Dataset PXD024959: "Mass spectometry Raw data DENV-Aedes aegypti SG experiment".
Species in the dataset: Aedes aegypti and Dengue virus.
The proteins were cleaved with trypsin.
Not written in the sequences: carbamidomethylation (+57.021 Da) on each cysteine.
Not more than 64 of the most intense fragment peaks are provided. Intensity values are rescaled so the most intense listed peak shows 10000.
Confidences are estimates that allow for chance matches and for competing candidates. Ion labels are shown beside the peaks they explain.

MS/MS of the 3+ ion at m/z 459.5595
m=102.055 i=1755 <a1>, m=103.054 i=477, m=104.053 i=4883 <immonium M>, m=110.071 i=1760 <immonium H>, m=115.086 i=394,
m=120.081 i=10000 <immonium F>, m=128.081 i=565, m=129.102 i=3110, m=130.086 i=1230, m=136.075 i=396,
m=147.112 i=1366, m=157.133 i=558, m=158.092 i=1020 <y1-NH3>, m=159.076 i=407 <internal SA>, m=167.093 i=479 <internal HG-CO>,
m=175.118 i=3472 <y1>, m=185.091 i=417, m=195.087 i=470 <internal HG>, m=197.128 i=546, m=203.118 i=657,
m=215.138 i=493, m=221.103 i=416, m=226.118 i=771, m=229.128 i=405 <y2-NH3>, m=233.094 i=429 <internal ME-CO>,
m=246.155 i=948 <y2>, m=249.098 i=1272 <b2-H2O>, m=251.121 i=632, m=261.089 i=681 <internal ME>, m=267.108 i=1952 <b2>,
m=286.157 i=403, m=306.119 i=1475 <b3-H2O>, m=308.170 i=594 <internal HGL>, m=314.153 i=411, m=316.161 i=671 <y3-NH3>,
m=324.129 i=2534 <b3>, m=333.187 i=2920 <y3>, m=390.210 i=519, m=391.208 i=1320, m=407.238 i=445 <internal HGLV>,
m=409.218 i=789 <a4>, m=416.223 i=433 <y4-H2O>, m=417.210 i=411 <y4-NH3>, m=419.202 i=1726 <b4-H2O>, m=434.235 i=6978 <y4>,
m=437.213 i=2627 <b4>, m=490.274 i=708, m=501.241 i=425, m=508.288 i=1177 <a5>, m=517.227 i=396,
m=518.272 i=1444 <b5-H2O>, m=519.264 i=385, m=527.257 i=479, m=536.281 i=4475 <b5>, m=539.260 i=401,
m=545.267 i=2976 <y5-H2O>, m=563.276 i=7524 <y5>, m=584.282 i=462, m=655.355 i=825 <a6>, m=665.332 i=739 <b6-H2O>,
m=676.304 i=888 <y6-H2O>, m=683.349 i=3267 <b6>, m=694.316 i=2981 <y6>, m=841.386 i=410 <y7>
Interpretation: EHGLVFMETSAR
ID confidence: 0.99
Not ruled out: none found
PTMs: none
Monoisotopic mass: 1375.6554 Da
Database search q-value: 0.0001
Source protein: Uncharacterized protein (5565652, Q17BP4)
Protein positions: 140-151
Measured neutral mass: 1375.657 Da